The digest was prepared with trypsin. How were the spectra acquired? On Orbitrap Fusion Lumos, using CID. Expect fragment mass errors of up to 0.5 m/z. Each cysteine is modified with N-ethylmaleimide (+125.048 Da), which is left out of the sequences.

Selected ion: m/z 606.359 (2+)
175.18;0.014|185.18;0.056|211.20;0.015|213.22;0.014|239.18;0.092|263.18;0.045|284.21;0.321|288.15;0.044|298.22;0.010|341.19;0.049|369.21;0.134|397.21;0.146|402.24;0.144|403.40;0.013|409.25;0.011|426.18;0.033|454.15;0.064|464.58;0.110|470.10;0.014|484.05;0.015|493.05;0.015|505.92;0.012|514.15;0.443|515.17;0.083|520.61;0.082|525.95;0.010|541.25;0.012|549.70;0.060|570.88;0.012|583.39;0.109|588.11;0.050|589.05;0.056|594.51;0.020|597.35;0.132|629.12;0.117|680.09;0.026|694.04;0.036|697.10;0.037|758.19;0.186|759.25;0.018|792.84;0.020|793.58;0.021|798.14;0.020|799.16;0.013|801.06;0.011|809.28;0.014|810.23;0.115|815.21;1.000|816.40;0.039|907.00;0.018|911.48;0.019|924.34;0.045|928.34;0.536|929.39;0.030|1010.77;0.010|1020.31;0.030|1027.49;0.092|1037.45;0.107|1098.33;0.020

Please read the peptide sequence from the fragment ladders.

The neutral mass is 1210.703 Da for the 2+ precursor at m/z 606.359.

Here is the y series, read from the C-terminus and starting from water plus a proton (19.018):
y2 288.15: +269.13 = a gap that fits L/I + R (order open)
y3 402.24: +114.09 = N
y5 629.12: +226.88 = a gap that fits A + R, or K/Q + V, or L/I + N (order open)
y6 758.19: +129.07 = E
y7 815.21: +57.02 = G
y8 928.34: +113.13 = L/I
y9 1027.49: +99.15 = V
Delta mass, final y ion to intact peptide (MH+): 184.22 = a gap that fits A + L/I, or P + S (order open)

b series, reading in from the N-terminus, initial value a proton (1.007):
b2 185.18: +184.17 = a gap that fits A + L/I, or P + S (order open)
b3 284.21: +99.03 = V
b4 397.21: +113.00 = L/I
b5 454.15: +56.94 = G
b6 583.39: +129.24 = E
b7 697.10: +113.71 = N
b8 810.23: +113.13 = L/I
b9 924.34: +114.11 = N
b10 1037.45: +113.11 = L/I
From: last b ion; to: whole peptide (MH+ - H2O); difference: 156.25 = R

Together the steps give [184.17]VLGENLNLR, with each open stretch written as its mass. L stands for leucine or isoleucine, which have the same mass.

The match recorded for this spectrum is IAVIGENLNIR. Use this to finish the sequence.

Gap 184.17 -> IA (184.121)
Peptide mass: 1210.703 Da (calculated).

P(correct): 99%
Fragment matches: 288.15 is y2; 402.24 is y3; 629.12 is y5; 758.19 is y6; 815.21 is y7; 928.34 is y8; 464.58 is y8^2; 1027.49 is y9; 514.15 is y9^2; 549.70 is y10^2; 185.18 is b2; 284.21 is b3; 397.21 is b4; 454.15 is b5; 583.39 is b6; 697.10 is b7; 810.23 is b8; 924.34 is b9; 1037.45 is b10; 798.14 is y7-NH3; 680.09 is b7-NH3; 1020.31 is b10-NH3; 369.21 is a4; 426.18 is a5; 597.35 is precursor-H2O^2; 403.40 is y3 13C; 759.25 is y6 13C; 799.16 is y7-NH3 13C; 816.40 is y7 13C; 929.39 is y8 13C